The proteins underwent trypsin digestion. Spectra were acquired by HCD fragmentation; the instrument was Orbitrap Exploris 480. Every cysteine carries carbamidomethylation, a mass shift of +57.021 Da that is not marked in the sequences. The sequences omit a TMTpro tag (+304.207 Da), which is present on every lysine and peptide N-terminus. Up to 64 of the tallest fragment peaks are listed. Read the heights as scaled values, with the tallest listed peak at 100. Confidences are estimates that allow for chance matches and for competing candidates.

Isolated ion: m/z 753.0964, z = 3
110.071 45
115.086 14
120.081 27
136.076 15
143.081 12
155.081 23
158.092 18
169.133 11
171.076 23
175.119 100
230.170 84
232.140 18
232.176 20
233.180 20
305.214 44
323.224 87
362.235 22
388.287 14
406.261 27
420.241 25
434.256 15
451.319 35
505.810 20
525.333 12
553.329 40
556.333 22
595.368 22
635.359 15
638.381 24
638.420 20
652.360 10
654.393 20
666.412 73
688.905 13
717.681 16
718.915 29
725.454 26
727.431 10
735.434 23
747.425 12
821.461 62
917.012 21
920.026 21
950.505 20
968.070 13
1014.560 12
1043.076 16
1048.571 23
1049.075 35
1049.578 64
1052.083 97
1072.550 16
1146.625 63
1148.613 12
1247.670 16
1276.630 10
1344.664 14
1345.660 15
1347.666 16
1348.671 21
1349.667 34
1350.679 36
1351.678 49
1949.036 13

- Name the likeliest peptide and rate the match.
  DTGKTPVEPEVAIHR [very strong]

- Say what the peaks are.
  H immonium = 110.071 | y1-NH3 = 158.092 | y1 = 175.119 | intact tag = 305.214 | b1 = 420.241 | b4++ = 505.810 | b5++ = 556.333 | y5 = 595.368 | b7++ = 654.393 | b8++ = 718.915 | p-NH3+++ = 747.425 | y7 = 821.461 | b12++ = 917.012 | y8 = 950.505 | y9 = 1049.578 | y10 = 1146.625 | y11 = 1247.670